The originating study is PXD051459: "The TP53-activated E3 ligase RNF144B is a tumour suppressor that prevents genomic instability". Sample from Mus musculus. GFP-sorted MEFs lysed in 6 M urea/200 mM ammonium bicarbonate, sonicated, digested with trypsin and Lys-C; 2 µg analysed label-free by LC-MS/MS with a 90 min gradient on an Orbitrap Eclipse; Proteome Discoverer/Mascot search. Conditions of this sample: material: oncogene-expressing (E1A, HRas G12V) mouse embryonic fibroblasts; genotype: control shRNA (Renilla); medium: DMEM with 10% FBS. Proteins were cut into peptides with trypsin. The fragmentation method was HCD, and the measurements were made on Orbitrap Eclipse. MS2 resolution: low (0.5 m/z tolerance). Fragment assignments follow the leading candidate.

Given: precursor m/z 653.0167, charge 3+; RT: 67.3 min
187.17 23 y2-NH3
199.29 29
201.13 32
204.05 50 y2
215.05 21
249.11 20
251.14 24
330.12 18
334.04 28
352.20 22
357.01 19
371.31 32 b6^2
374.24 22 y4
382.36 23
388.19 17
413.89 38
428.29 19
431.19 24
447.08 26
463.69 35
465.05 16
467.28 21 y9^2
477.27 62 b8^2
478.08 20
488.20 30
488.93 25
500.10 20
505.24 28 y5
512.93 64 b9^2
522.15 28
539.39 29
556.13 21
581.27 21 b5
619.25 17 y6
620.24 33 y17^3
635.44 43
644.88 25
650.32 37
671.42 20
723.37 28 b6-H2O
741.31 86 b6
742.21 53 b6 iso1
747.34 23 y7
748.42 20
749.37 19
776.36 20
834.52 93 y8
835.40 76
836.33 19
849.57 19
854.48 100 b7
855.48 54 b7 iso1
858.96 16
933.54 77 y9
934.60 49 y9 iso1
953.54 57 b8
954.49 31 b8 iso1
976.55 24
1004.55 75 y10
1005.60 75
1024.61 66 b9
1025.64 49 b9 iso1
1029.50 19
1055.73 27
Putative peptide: VRPLN(+0.98)C(+57.02)IVAVSQNMGIGK (85%)
Modified residues: deamidation on N5 and carbamidomethylation on C6; Formula: C83H145N25O25S2; Matched intensity: 54%; From protein: Dihydrofolate reductase (Dhfr, P00375); Stretches of unproven order: R2-N5, G15-I16, G17-K18